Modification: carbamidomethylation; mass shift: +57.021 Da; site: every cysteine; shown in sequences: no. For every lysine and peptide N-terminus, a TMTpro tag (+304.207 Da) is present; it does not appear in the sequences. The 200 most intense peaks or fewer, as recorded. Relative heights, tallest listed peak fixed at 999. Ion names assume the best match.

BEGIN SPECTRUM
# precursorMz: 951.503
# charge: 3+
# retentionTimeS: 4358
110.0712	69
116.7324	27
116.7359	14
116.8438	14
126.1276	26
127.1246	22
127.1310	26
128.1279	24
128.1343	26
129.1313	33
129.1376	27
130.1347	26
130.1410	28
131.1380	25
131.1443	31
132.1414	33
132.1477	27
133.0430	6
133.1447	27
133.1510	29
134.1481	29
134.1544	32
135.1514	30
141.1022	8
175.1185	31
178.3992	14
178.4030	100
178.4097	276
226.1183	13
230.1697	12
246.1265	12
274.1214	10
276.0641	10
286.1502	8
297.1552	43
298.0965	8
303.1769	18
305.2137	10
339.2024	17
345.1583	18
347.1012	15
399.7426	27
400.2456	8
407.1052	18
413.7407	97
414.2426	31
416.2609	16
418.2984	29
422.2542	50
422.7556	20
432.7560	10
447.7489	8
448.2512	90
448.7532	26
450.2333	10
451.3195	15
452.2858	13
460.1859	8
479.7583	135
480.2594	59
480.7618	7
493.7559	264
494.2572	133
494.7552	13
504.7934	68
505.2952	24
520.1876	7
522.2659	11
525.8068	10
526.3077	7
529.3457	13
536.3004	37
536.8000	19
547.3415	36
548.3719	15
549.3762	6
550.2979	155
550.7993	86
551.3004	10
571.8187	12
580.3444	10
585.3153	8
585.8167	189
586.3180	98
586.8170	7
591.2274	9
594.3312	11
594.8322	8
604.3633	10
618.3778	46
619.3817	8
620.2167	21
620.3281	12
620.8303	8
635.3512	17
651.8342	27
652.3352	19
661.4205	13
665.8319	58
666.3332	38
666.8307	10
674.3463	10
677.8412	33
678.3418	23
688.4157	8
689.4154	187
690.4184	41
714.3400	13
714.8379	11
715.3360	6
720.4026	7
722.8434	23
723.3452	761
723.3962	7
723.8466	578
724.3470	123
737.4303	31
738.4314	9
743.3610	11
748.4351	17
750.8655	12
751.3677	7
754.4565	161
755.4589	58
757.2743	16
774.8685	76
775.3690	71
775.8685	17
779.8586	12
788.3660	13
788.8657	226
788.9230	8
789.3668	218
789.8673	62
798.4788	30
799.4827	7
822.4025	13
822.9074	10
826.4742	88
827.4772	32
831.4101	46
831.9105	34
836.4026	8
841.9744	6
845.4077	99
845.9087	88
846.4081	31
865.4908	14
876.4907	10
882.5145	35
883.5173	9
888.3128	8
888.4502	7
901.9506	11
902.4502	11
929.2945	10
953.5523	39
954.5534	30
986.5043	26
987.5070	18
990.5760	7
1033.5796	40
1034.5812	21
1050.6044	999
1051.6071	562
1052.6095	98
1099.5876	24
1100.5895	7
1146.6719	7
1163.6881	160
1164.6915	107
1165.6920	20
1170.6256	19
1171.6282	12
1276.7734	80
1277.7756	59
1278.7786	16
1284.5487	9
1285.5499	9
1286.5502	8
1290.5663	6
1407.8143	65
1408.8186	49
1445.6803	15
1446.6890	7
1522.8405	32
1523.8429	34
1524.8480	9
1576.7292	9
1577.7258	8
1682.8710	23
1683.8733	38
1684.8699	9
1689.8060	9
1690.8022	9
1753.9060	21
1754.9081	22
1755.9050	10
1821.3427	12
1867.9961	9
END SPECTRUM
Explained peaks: immonium H 110.07, reporter 126.13, reporter 127.12, reporter 127.13, reporter 128.13, reporter 128.13, reporter 129.13, reporter 129.14, reporter 130.13, reporter 130.14, reporter 131.14, reporter 131.14, reporter 132.14, reporter 132.15, immonium C(cam) 133.04, reporter 133.14, reporter 133.15, reporter 134.15, reporter 134.15, reporter 135.15, y(1) 175.12, int QP 226.12, int CL-CO 246.13, int CL 274.12, int CD 276.06, y(2)-NH3 286.15, int PAQ 297.16, int HC 298.10, y(2) 303.18, whole tag 305.21, int PQL 339.20, int CLA 345.16, int ACD 347.10, int CDM 407.11, b(5)²⁺ 413.74, b(5)²⁺+i 414.24, y(3) 416.26, b(1) 418.30, int PQLL 452.29, int LACD 460.19, b(6)²⁺ 493.76, b(6)²⁺+i 494.26, b(6)²⁺+2i 494.76, int CDML 520.19, int PAQPQ 522.27, y(9)²⁺ 525.81, y(9)²⁺+i 526.31, y(4) 529.35, b(2) 547.34, b(7)²⁺ 550.30, b(7)²⁺+i 550.80, b(7)²⁺+2i 551.30, int PQLLQ 580.34, b(8)²⁺ 585.82, b(8)²⁺+i 586.32, b(8)²⁺+2i 586.82, b(3) 618.38, b(3)+i 619.38, int PAQPQL 635.35, a(4) 661.42, b(9)²⁺ 665.83, b(9)²⁺+i 666.33, b(9)²⁺+2i 666.83, b(4) 689.42, b(4)+i 690.42, b(10)-H2O²⁺ 714.34, b(10)-H2O²⁺+i 714.84, b(10)-H2O²⁺+2i 715.34, b(10)²⁺ 723.35, b(10)²⁺+i 723.85, b(10)²⁺+2i 724.35, y(6)-NH3 737.43, y(6)-NH3+i 738.43, y(6) 754.46, y(6)+i 755.46, b(11)-H2O²⁺ 779.86, b(11)²⁺ 788.87, b(11)²⁺+i 789.37, b(11)²⁺+2i 789.87, a(5) 798.48, a(5)+i 799.48, b(5) 826.47, b(5)+i 827.48, b(12)-H2O²⁺ 836.40, b(12)²⁺ 845.41, b(12)²⁺+i 845.91, b(12)²⁺+2i 846.41, y(7)-NH3 865.49, y(7) 882.51, y(7)+i 883.52, b(13)²⁺ 901.95, b(13)²⁺+i 902.45, y(8) 953.55, y(8)+i 954.55, b(6) 986.50, b(6)+i 987.51, y(9)-NH3 1033.58, y(9)-NH3+i 1034.58, y(9) 1050.60, y(9)+i 1051.61, y(9)+2i 1052.61, b(7) 1099.59, b(7)+i 1100.59, y(10)-NH3 1146.67, y(10) 1163.69, y(10)+i 1164.69, y(10)+2i 1165.69, b(8) 1170.63, b(8)+i 1171.63, y(11) 1276.77, y(11)+i 1277.78, y(11)+2i 1278.78, y(12) 1407.81, y(12)+i 1408.82, b(10) 1445.68, b(10)+i 1446.69, y(13) 1522.84, y(13)+i 1523.84, y(13)+2i 1524.85, b(11) 1576.73, b(11)+i 1577.73, y(14) 1682.87, y(14)+i 1683.87, y(14)+2i 1684.87, b(12) 1689.81, b(12)+i 1690.80, y(15) 1753.91, y(15)+i 1754.91, y(15)+2i 1755.91
Plausible peptides: {"IEAAHCLACDMLIPAQPQLLQR": 0.99}
Calculated monoisotopic mass: 2851.4832 Da | Share of listed intensity explained: 81% | Bonds covered: 20 of 21 | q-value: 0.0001 | From protein: A-kinase anchor protein 8 (AKAP8, O43823) | Protein positions: 476-497 | Protein's organism: Homo sapiens | Measured neutral mass: 2851.487 Da

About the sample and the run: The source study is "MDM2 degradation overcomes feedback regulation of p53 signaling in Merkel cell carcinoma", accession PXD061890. The sample derives from Homo sapiens. Proteins were subjected to digestion with trypsin. Instrument: Orbitrap Fusion Lumos; fragmentation: HCD.